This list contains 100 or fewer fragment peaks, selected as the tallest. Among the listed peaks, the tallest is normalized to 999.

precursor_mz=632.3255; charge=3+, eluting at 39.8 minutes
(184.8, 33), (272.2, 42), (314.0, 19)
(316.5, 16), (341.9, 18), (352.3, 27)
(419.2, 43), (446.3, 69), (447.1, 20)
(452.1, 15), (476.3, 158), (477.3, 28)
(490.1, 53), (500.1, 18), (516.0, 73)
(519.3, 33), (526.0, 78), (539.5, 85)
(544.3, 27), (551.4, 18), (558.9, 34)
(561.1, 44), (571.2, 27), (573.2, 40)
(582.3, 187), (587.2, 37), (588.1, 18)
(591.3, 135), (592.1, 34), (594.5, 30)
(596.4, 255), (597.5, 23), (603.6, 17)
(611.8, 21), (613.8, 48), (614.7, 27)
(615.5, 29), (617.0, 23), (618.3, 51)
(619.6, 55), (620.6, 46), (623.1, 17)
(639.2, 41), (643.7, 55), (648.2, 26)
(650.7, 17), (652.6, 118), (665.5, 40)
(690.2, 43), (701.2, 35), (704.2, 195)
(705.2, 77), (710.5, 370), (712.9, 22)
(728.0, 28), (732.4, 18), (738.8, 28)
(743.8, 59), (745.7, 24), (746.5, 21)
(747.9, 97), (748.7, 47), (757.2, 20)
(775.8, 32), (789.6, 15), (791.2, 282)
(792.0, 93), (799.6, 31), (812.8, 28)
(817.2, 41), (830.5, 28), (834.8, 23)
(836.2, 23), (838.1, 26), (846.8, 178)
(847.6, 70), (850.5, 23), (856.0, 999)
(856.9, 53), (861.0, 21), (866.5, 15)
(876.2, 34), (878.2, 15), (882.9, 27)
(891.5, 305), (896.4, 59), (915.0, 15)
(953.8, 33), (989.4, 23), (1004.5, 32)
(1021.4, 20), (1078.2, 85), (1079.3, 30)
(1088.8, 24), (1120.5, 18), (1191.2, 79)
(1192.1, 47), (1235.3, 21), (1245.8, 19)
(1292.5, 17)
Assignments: y3+ +FPR = 419.2, y4+ +G = 476.3, y5+ +D = 591.3, y6+ +L = 704.2, y7+ +L = 817.2, y9+ +GF = 1021.4, y12++ +TEK = 690.2, y13++ +D = 747.9, y14++ +S = 791.2, y15++ +E = 856.0, y16++ +A = 891.5, b5+ = 516.0, b6+ +T = 617.0, b10+ = 1078.2, b10++ = 539.5, b11++ +L = 596.4, b12++ +L = 652.6, b13++ +D = 710.5, y15-H2O++ = 846.8, y4+ M+1 = 477.3, y6+ M+1 = 705.2, b10+ M+1 = 1079.3
First choice: LAESDTEKGFLLDGFPR
Certainty: almost certain, 99%
Elemental formula: C85H131N21O28 | Intensity explained: 57% | Source protein: Adenylate kinase (adk, A0A2T5IP74) | Order taken from the database: E7-K8, G9-F10, F15-R17

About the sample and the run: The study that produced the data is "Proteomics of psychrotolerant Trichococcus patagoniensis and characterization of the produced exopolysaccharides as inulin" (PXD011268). The sample was taken from Trichococcus patagoniensis. Sample details: strain: DSM 18806T; material: cells; treatment: growth at 30 °C; extract: French press lysate, in-gel tryptic digest; fraction: gel slice c. Digestion of the proteins employed trypsin. MS instrument: LTQ Orbitrap | fragmentation: CID. Fragment m/z values are accurate only to about 0.5.